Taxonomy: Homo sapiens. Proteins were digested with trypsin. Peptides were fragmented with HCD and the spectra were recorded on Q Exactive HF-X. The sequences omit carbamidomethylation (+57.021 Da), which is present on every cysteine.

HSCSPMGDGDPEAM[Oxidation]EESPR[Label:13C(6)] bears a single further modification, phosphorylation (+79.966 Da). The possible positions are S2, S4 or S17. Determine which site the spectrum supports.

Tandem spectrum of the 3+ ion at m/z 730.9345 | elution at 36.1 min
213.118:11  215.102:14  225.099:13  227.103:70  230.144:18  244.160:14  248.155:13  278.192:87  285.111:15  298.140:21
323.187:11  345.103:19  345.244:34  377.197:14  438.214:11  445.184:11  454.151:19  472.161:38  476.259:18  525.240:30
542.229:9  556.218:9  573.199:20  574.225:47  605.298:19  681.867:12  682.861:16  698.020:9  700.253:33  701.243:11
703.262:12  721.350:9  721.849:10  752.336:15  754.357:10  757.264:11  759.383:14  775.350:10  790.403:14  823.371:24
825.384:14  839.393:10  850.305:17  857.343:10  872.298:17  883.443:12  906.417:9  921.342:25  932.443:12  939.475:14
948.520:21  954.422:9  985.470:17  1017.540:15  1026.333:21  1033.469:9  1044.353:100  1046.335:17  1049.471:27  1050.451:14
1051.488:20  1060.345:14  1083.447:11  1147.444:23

A modification at S17 accounts for b4 at 472.161, y4 at 574.225 and b10 at 1044.353, whereas one at S4 does not. The site that agrees with b4 at 472.161, y4 at 574.225 and b10 at 1044.353 is S17 and not S2. Localized to S17: HSCSPMGDGDPEAM[Oxidation]EES[Phospho]PR[Label:13C(6)].

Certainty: 0.99
Fragment ions:
b2	225.099
internal PE	227.103
y2	278.192
b5++	285.111
internal PEA	298.140
internal GDGD	345.103
y3	445.184
b4-H2O	454.151
b4	472.161
y4-H3PO4	476.259
y9-H3PO4++	525.240
y4-H2O	556.218
internal PMGDGD	573.199
y4	574.225
y5-H3PO4	605.298
b6	700.253
y5	703.262
y6-H3PO4	752.336
b7	757.264
y7-H3PO4	823.371
y6	850.305
y7-CH4SO	857.343
b8	872.298
y7	921.342
b10-H2O	1026.333
b10	1044.353
y9-H3PO4	1049.471
y9-CH4SO	1083.447
y9	1147.444